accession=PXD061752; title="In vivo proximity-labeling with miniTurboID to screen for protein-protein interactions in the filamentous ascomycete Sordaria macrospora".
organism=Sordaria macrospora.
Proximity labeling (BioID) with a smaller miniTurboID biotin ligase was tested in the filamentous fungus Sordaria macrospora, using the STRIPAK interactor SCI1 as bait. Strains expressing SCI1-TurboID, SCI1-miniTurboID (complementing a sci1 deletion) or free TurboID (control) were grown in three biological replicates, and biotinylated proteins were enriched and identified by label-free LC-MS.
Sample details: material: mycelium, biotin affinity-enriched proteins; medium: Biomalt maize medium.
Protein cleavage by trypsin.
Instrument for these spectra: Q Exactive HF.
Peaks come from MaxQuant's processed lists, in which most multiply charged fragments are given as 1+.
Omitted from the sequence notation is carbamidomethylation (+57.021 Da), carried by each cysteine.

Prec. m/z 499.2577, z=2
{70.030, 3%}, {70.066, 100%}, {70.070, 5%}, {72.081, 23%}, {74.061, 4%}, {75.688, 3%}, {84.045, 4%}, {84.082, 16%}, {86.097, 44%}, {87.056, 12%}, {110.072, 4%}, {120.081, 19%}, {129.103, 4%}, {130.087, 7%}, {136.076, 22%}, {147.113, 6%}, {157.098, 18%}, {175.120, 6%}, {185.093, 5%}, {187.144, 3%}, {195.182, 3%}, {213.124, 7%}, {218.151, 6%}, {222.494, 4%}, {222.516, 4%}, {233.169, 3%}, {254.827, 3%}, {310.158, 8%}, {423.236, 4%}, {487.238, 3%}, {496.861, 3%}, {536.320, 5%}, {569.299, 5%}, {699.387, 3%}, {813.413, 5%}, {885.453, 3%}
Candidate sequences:
1) SPNYLFTR - 98%
Source protein: ABC transporter domain-containing protein (SMACR_00699, A0A8S9A041) | Protein positions: 1183-1190 | Protein's organism: Sordaria macrospora | Precursor neutral mass: 996.501 Da | Stretches of unproven order: S1-P2, F6-T7
Labelled peaks:
70.066 immonium P
86.097 immonium L/I
136.076 immonium Y
120.081 immonium F
157.098 a2
87.056 immonium N
175.120 y1
185.093 b2
536.320 y4
423.236 y3
74.061 immonium T
699.387 y5